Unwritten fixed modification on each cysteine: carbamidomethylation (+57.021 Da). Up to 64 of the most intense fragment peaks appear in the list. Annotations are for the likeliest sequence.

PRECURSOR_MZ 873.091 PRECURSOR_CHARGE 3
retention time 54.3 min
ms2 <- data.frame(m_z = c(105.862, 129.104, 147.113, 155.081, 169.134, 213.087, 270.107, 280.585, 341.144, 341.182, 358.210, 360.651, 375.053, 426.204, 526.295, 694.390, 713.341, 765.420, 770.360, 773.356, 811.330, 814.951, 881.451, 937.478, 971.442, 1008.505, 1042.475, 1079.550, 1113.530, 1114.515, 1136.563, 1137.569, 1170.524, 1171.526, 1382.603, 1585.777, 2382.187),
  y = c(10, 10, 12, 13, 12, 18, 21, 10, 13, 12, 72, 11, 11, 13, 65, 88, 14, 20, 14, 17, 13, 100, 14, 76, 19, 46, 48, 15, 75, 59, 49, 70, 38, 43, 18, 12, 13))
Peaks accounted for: y1 +K 147.113, y3 +PN 358.210, y5 +PA 526.295, y7 +PA 694.390, y8 +A 765.420, y10 +GD 937.478, y11 +A 1008.505, y12 +A 1079.550, y13 +G 1136.563, b9 971.442, b10 +A 1042.475, b11 +A 1113.530, b12 +G 1170.524, b14 +PD 1382.603, y3-NH3 341.182, internal GP 155.081, internal PD 213.087, internal GPD 270.107, internal AGPD 341.144, b12 isotope 1171.526
Sequence: AAEEEVRDAAAGPDVGAAGDAPAPAPNK
ID confidence: confident, 99%
Alternatives: none
Elemental formula: C109H173N33O42; Bonds covered: 14 of 27; From protein: Diacylglycerol O-acyltransferase 1 (DGAT1, O75907); Residues: 26-53; Organism: Homo sapiens; Observed mass: 2616.251 Da; Order not shown by the fragments: A1-A9, P13-D14, G19-D20, P22-A23, P24-A25, P26-N27

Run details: In terms of species, the sample is from Homo sapiens. Recorded for this sample: method: Q Exactive, LC-MS/MS. MS/MS fragmentation: HCD.